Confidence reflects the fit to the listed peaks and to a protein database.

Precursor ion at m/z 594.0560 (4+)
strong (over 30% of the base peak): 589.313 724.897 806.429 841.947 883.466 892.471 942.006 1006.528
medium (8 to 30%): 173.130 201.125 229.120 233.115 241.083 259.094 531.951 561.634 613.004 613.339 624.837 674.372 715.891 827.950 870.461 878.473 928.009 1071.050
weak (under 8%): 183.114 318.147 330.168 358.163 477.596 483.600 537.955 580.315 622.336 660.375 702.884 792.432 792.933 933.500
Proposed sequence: PNTKRSRGFGFVTYATVEEVD
P(correct): 0.90
Chemical formula: C105H161N29O34
Matched intensity: 77%
Observed mass: 2372.195 Da
Order not shown by the fragments: P1-F11, V20-D21
Matched peaks:
int VT-CO: 173.130
int VT-H2O: 183.114
int VT: 201.125
int VE: 229.120
y2: 233.115
int EE-H2O: 241.083
int EE: 259.094
int TVE: 330.168
int VEE: 358.163
b13 3+: 483.600
b14 3+: 537.955
b15 3+: 561.634
b11 2+: 624.837
b12 2+: 674.372
b13-H2O 2+: 715.891
b13 2+: 724.897
b14 2+: 806.429
b15 2+: 841.947
b16-H2O 2+: 883.466
b16 2+: 892.471
b17-NH3 2+: 933.500
b17 2+: 942.006
b18 2+: 1006.528
b19 2+: 1071.050

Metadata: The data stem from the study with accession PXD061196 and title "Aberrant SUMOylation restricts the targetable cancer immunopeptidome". The sample derives from Homo sapiens. Experimental condition: strain: Karpas-1106P; material: cells (cell line); health: primary mediastinal large B-cell lymphoma; extract: HLA class-I bound peptides (W6/32 immunopurification). There was no protease digestion in this experiment. Instrument and fragmentation method: Q Exactive, HCD.